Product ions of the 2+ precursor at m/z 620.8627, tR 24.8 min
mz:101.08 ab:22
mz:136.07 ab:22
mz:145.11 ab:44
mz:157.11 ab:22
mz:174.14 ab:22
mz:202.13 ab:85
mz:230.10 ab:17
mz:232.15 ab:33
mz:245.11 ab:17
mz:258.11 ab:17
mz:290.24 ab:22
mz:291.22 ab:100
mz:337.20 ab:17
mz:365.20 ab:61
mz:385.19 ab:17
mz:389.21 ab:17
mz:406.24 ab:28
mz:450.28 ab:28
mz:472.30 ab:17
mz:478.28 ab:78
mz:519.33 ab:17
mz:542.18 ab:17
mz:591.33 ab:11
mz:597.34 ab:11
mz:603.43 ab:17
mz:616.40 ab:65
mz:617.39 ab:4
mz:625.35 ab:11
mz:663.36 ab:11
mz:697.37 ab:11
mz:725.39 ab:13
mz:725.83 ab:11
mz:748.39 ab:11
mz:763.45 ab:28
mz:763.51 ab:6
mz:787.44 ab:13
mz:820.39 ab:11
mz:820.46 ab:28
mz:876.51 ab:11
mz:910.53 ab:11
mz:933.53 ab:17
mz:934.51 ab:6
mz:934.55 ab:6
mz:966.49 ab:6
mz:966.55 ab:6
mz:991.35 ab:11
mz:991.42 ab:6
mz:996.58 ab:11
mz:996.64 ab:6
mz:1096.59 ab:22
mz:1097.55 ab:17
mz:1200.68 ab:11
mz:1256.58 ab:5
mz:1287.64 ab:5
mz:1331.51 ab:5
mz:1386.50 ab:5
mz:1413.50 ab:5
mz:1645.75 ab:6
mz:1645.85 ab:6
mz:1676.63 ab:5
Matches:
#1 [+144.1021]-GYLFPLDK[+144.1021] (confidence 0.99)
Modifications: an iTRAQ 4-plex tag on the N-terminus and an iTRAQ 4-plex tag on K8 | Chemical formula: C55[13C]6H93N11[15N]2O14 | Precursor mass error: +0.1 ppm | Matched intensity: 46% | Backbone bonds with an ion: 7 of 7 | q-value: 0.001 | From protein: monodehydroascorbate reductase (NADH) (COLO4_08367, A0A1R3KGC0) | Protein positions: 102-109 | Protein's organism: Corchorus olitorius | Order not fixed by the main ion series: none
Identified fragments: 145.11 cleaved tag | 174.14 a1 | 202.13 b1 | 291.22 y1 | 337.20 a2 | 365.20 b2 | 389.21 y2-NH3 | 406.24 y2 | 450.28 a3 | 478.28 b3 | 519.33 y3 | 625.35 b4 | 763.45 y5

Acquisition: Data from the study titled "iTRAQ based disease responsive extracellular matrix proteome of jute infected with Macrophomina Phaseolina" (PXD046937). Sample from Corchorus olitorius. The study asks how the extracellular matrix (cell wall) proteome of jute seedlings changes over time after infection with the stem rot fungus Macrophomina phaseolina. An uninfected control and samples taken at 24, 48 and 96 hours post infection were labelled with iTRAQ 4-plex, pooled, split by SCX into eight fractions and analysed by LC-MS/MS, with four biological replicates described. Sample details: run type: fraction series; material: seedling extracellular matrix; extract: CaCl2-extracted cell wall proteins; itraq mix: uninfected control (114), Macrophomina phaseolina infected 24 h (115), 48 h (116), 96 h (117); fraction: SCX fraction 1. Digestion enzyme: trypsin. The experiment used TripleTOF 6600 as its mass spectrometer.